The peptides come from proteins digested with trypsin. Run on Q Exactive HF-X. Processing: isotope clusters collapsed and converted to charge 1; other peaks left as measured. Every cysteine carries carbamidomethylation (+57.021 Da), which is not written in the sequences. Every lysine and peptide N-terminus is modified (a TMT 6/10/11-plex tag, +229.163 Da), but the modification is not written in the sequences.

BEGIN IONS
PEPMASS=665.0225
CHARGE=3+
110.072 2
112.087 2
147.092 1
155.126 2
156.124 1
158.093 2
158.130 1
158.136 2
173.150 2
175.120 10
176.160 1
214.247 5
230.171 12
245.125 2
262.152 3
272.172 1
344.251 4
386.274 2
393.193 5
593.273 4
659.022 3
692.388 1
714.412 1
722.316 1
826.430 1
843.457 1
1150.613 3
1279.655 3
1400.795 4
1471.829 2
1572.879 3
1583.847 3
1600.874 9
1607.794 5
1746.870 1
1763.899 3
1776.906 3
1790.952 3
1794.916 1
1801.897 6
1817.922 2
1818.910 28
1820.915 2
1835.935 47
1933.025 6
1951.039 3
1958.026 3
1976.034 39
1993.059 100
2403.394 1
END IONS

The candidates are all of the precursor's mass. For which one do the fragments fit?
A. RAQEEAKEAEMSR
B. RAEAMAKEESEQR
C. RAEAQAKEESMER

Best fit: A

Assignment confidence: 99%
Peaks accounted for: Imm-R-NH3 (112.087), y1-NH3 (158.093), y1 (175.120), tag ion (230.171), y2-NH3 (245.125), y2 (262.152), b1 (386.274), y3 (393.193), y5 (593.273), p-H2O+++ (659.022), b8-NH3++ (692.388), b4 (714.412), y6 (722.316), b5-NH3 (826.430), b5 (843.457), y8 (1150.613), y9 (1279.655), b8 (1400.795), b9 (1471.829), a10 (1572.879), b10-NH3 (1583.847), b10 (1600.874), y12 (1607.794), p (1993.059)